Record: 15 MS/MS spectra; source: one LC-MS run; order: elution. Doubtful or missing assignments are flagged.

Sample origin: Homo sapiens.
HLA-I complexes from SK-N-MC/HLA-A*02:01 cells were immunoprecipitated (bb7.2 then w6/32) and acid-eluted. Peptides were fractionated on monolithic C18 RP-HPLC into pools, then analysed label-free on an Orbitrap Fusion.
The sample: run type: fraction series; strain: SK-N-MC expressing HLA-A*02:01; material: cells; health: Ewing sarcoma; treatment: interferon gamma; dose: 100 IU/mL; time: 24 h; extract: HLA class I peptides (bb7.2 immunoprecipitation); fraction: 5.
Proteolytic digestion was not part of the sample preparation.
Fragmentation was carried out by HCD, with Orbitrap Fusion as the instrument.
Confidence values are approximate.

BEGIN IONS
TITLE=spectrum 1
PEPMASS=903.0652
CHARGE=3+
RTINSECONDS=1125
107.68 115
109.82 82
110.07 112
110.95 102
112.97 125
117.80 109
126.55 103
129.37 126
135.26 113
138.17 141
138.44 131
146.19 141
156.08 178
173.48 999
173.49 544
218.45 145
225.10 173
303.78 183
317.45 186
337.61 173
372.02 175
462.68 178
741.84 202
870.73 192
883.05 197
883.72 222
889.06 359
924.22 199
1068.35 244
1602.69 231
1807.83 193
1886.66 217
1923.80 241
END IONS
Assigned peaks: nothing assigned
Proposed peptide: no peptide assigned

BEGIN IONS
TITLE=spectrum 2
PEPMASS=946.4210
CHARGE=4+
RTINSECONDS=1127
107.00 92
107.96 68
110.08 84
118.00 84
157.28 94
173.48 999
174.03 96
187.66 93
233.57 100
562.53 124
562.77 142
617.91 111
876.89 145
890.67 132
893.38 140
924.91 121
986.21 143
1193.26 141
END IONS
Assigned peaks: nothing assigned
Proposed peptide: unidentified

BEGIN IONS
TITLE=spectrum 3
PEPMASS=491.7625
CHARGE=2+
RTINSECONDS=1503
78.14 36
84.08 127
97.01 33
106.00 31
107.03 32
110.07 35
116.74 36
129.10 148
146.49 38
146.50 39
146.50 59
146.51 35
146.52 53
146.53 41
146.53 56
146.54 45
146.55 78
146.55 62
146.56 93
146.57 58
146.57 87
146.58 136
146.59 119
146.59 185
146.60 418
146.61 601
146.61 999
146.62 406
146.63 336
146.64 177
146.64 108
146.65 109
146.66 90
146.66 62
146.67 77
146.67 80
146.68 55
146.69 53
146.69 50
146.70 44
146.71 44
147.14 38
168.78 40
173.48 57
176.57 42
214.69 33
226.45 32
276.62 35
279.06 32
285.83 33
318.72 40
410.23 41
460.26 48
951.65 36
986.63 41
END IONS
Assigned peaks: nothing assigned
Proposed peptide: unknown

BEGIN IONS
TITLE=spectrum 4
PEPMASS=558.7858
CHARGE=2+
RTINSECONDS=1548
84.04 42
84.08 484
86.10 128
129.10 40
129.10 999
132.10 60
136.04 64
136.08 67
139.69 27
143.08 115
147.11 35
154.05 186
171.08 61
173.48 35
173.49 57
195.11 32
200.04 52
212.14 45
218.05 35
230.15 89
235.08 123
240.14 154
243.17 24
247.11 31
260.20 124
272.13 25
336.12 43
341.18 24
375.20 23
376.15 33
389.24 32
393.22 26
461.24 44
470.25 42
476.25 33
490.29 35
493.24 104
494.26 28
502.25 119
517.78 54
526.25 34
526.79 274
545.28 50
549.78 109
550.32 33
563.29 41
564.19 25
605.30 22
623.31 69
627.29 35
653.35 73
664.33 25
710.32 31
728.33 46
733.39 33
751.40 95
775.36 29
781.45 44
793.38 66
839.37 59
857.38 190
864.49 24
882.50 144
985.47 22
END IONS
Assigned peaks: 132.10 [y1]; 260.20 [y2]; 389.24 [y3]; 490.29 [y4]; 653.35 [y5]; 781.45 [y6]; 882.50 [y7]; 235.08 [b2]; 336.12 [b3]; 627.29 [b5]; 728.33 [b6]; 857.38 [b7]; 985.47 [b8]; 493.24 [b8 2+]; 243.17 [y2-NH3]; 864.49 [y7-H2O]; 171.08 [b2-CH4SO]; 272.13 [b3-CH4SO]; 563.29 [b5-CH4SO]; 664.33 [b6-CH4SO]; 710.32 [b6-H2O]; 793.38 [b7-CH4SO]; 839.37 [b7-H2O]; 526.79 [precursor-CH4SO 2+]; 549.78 [precursor-H2O 2+]; 375.20 [internal-TKY-H2O]; 393.22 [internal-TKY]; 494.26 [internal-TKYT]; 84.04 [immonium E-H2O]; 84.08 [immonium K-NH3]; 86.10 [immonium L/I]; 136.08 [immonium Y]
Proposed peptide: SM(ox)TKYTEKL
Match confidence: 0.99
Mods: oxidation on M2 | Formula: C48H81N11O17S | Matched intensity: 49% | From protein: Centrosomal protein of 41 kDa (CEP41, Q9BYV8)

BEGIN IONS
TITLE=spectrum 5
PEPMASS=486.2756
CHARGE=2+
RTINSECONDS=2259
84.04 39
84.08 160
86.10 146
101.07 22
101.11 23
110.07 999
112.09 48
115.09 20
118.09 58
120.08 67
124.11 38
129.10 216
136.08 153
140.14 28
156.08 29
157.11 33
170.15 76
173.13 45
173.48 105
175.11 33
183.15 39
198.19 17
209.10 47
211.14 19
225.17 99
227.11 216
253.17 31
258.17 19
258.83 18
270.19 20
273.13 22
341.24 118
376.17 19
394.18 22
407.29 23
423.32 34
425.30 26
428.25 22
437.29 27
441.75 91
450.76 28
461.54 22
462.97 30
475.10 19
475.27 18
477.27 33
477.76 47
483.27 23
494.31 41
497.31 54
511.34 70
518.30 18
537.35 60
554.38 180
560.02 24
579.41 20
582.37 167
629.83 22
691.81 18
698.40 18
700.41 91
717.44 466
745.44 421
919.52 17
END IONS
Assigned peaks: 227.11 [y2]; 270.19 [b2]; 511.34 [b5]; 582.37 [b6]; 745.44 [b7]; 441.75 [b8 2+]; 209.10 [y2-H2O]; 253.17 [b2-NH3]; 437.29 [b4-NH3]; 494.31 [b5-NH3]; 554.38 [a6]; 717.44 [a7]; 477.27 [precursor-H2O 2+]; 477.76 [precursor-NH3 2+]; 86.10 [immonium L/I]; 110.07 [immonium H]; 112.09 [immonium R-NH3]; 136.08 [immonium Y]
Proposed peptide: RLLAGAYHA
Match confidence: 0.85
Mods: none | Formula: C44H70N14O11 | Matched intensity: 62% | From protein: Dual specificity protein phosphatase 1 (DUSP1, P28562)

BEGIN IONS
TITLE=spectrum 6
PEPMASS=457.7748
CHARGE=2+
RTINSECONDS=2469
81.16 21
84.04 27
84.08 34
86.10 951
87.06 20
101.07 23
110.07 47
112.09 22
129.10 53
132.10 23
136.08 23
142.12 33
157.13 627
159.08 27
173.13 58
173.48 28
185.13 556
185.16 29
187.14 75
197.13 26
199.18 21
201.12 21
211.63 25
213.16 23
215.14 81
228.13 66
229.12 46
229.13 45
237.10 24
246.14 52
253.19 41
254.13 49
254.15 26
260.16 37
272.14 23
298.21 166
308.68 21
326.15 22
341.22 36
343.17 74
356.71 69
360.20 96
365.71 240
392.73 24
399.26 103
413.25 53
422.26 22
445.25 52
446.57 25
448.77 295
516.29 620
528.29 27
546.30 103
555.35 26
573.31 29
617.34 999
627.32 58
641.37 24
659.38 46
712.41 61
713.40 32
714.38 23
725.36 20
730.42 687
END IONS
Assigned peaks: 360.20 [y3]; 516.29 [y5]; 617.34 [y6]; 730.42 [y7]; 365.71 [y7 2+]; 422.26 [y8 2+]; 185.13 [b2]; 298.21 [b3]; 399.26 [b4]; 555.35 [b6]; 413.25 [b8 2+]; 229.13 [y2-NH3]; 343.17 [y3-NH3]; 712.41 [y7-H2O]; 356.71 [y7-H2O 2+]; 157.13 [a2]; 448.77 [precursor-H2O 2+]; 159.08 [internal-TG]; 187.14 [internal-LT-CO]; 197.13 [internal-LT-H2O]; 215.14 [internal-LT]; 86.10 [immonium L/I]; 87.06 [immonium N]; 112.09 [immonium R-NH3]
Proposed peptide: ALLTGVNRA
Match confidence: 0.95
Mods: none | Formula: C39H71N13O12 | Matched intensity: 81% | From protein: CCAAT/enhancer-binding protein zeta (CEBPZ, Q03701)

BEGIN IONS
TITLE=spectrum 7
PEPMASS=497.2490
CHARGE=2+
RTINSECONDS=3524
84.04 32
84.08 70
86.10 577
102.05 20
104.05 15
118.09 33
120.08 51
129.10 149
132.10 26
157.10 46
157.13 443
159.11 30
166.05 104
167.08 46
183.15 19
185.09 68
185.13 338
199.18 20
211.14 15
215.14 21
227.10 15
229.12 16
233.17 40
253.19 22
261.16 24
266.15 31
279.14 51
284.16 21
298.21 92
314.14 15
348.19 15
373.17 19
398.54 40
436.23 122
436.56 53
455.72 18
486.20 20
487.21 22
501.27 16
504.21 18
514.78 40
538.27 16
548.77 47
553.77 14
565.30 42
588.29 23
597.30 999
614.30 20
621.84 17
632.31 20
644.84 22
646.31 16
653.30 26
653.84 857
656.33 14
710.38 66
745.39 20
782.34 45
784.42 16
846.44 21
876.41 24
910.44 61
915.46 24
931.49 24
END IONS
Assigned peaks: nothing assigned
Proposed peptide: not identified

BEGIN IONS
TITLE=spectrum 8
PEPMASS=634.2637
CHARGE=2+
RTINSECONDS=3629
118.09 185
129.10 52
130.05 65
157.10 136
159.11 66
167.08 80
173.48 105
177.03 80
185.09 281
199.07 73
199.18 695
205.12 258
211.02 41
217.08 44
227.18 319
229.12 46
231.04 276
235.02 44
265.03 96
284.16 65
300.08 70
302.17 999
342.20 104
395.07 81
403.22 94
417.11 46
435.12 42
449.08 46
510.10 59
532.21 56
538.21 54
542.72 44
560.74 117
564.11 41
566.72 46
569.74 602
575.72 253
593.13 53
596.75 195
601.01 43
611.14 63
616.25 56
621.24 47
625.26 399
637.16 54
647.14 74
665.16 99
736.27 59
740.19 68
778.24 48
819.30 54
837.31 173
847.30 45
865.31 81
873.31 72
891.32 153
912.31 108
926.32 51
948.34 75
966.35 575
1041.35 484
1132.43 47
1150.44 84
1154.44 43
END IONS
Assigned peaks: nothing assigned
Proposed peptide: none found

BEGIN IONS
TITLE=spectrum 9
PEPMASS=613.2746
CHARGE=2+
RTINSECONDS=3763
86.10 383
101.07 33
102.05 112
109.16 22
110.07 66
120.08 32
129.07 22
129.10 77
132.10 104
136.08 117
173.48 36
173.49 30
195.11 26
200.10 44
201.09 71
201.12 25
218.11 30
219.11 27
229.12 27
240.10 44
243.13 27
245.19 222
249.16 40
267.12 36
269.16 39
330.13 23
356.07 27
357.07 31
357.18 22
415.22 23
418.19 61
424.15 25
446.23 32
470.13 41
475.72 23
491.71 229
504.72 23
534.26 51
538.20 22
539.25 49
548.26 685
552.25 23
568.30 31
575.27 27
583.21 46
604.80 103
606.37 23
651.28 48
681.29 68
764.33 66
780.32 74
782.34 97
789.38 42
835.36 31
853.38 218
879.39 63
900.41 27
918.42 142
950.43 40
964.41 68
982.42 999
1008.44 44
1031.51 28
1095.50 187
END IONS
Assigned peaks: 218.11 [y2]; 446.23 [y4]; 575.27 [y5]; 538.20 [b4]; 651.28 [b5]; 780.32 [b6]; 879.39 [b7]; 1008.44 [b8]; 200.10 [y2-H2O]; 201.09 [y2-NH3]; 330.13 [y3-NH3]; 267.12 [a2]; 86.10 [immonium L/I]; 101.07 [immonium Q]; 102.05 [immonium E]; 136.08 [immonium Y]
Proposed peptide: YMQDLEVEQA
Match confidence: 0.99
Mods: none | Formula: C52H80N12O20S | Matched intensity: 21% | From protein: Interferon regulatory factor 1 (IRF1, P10914)
Looks chimeric with: KM(ox)FEETAELL, charge 2, m/z 613.80; its peaks: 132.10 [y1]; 245.19 [y2]; 552.25 [b4]; 681.29 [b5]; 782.34 [b6]; 853.38 [b7]; 982.42 [b8]; 1095.50 [b9]

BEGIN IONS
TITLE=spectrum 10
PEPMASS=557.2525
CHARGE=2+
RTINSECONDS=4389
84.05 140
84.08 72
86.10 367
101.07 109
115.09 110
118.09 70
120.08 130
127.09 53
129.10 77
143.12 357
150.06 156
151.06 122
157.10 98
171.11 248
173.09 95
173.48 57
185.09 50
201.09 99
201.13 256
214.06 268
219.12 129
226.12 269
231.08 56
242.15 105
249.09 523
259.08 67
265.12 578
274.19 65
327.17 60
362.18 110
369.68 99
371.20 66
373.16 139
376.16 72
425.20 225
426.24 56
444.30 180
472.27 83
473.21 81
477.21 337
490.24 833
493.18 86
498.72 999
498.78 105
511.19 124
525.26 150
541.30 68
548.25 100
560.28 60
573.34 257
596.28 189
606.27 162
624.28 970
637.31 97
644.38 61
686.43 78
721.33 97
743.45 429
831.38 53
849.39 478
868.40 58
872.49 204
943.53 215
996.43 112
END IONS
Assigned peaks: nothing assigned
Proposed peptide: no confident match

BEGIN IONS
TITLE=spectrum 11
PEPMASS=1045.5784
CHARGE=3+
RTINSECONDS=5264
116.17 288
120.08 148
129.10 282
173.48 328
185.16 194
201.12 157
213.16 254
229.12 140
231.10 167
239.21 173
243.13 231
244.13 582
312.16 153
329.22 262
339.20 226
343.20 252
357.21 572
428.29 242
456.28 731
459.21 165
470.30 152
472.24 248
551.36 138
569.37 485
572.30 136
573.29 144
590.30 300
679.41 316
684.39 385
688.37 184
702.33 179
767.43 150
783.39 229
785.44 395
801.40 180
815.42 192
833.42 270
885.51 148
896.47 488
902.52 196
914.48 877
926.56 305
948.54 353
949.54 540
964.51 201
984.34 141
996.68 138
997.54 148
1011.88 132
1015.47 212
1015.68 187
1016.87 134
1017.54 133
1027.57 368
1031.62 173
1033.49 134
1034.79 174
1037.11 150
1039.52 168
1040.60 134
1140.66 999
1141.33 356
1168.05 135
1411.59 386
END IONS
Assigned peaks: nothing assigned
Proposed peptide: unidentified

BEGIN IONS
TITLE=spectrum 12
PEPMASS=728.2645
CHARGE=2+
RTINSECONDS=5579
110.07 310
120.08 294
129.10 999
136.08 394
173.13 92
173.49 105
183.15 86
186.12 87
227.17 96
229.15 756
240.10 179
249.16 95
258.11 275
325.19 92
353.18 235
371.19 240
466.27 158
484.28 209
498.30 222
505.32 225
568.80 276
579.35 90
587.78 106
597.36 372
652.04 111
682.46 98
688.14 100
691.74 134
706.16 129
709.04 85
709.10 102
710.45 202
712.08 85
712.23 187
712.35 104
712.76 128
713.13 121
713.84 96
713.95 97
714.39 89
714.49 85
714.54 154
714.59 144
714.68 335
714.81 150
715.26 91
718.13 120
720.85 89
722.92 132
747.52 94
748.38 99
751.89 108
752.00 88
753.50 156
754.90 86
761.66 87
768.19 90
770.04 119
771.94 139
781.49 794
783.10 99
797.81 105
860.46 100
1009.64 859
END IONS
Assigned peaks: nothing assigned
Proposed peptide: unknown

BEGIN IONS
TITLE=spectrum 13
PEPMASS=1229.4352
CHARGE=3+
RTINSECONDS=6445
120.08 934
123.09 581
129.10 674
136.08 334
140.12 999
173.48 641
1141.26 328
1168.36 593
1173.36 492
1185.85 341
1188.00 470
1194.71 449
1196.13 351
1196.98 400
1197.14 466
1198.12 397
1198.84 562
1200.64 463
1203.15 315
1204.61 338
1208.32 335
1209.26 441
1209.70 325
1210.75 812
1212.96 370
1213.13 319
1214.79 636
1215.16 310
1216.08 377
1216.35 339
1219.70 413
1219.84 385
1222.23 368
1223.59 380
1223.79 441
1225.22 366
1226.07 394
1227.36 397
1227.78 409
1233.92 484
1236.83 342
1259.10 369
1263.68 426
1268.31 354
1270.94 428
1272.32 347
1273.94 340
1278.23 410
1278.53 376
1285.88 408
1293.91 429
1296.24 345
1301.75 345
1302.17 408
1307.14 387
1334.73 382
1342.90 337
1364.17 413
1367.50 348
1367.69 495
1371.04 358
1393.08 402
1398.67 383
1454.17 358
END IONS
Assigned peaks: nothing assigned
Proposed peptide: not identified

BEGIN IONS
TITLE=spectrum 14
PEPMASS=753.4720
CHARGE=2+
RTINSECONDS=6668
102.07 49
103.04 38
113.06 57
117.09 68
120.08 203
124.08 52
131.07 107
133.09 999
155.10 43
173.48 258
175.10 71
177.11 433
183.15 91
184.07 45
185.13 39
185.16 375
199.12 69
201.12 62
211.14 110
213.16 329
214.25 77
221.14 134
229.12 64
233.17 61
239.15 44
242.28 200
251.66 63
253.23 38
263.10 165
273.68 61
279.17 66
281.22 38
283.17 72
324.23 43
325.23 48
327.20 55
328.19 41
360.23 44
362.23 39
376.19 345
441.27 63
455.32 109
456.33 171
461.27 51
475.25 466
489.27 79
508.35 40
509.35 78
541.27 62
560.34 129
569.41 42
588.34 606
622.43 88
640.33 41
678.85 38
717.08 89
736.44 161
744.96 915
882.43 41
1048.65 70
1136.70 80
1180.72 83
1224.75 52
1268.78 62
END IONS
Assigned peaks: nothing assigned
Proposed peptide: not identified

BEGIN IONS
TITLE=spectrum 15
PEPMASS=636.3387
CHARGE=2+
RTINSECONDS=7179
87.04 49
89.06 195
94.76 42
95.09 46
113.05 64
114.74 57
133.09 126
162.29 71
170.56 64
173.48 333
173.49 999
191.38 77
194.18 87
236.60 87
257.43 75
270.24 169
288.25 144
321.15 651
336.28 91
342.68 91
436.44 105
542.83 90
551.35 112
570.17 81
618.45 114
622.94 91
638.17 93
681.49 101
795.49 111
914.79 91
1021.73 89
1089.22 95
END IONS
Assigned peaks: nothing assigned
Proposed peptide: unassigned